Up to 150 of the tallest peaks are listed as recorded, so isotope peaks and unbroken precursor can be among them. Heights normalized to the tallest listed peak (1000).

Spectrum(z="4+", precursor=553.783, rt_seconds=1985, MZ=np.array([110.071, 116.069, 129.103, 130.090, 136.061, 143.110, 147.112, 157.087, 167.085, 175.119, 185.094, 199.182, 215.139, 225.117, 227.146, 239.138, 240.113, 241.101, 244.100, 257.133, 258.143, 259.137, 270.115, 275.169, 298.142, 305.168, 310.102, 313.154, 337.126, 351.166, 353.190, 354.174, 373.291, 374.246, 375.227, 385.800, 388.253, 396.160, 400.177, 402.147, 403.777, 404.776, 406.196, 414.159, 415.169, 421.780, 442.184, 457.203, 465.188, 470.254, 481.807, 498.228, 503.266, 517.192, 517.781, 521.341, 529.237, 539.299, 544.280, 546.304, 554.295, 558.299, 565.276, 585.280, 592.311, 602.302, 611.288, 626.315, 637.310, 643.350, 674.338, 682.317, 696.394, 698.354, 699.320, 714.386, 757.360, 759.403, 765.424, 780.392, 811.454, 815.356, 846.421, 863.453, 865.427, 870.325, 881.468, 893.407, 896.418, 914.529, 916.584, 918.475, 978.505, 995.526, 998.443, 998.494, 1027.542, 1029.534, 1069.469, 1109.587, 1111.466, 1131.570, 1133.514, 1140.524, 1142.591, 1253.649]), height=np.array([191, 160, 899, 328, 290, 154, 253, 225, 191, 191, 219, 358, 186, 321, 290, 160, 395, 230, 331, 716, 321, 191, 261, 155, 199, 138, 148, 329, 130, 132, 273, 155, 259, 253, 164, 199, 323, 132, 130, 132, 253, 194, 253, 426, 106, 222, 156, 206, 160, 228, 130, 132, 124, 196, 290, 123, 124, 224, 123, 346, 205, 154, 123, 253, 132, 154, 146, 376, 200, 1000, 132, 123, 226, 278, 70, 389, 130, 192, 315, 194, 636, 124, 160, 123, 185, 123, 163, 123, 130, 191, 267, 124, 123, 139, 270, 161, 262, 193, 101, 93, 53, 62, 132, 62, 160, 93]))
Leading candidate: LLKGHFDPSNDAASDQQLQK, very likely
Formula: C95H150N28O33 | Explained intensity: 17% | Source protein: Tubulin-like protein (Cgl2723, Q8NM57) | Measured neutral mass: 2211.103 Da | Order not fixed by the main ion series: L1-D7, P8-S9, D11-A13, D15-Q17
Interpreted peaks: y1-H2O 129.103 | b7 811.454 | a2 199.182 | y3 388.253 | y2-NH3 258.143 | y1 147.112 | y6 759.403 | imm H 110.071 | y7 846.421 | y2 275.169 | b9 995.526 | b9-NH3 978.505 | b10 1109.587
Looks chimeric with: MEQQIDSLAPGDAKR (3+), giving y1 175.119 | y3 374.246 | y6 643.350 | y7 714.386 | y10 1029.534

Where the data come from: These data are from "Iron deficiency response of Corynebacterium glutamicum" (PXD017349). Sample organism: Corynebacterium glutamicum ATCC 13032. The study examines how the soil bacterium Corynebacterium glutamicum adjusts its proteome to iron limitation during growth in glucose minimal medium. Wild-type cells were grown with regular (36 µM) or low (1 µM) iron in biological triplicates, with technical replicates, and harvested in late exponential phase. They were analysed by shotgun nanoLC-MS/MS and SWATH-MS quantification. Experimental condition: strain: ATCC 13032; genotype: wild type; material: cells; medium: glucose minimal medium; time: late exponential phase; treatment: regular iron; dose: 36 µM iron. Protease for the digest: trypsin. Instrument: TripleTOF 6600.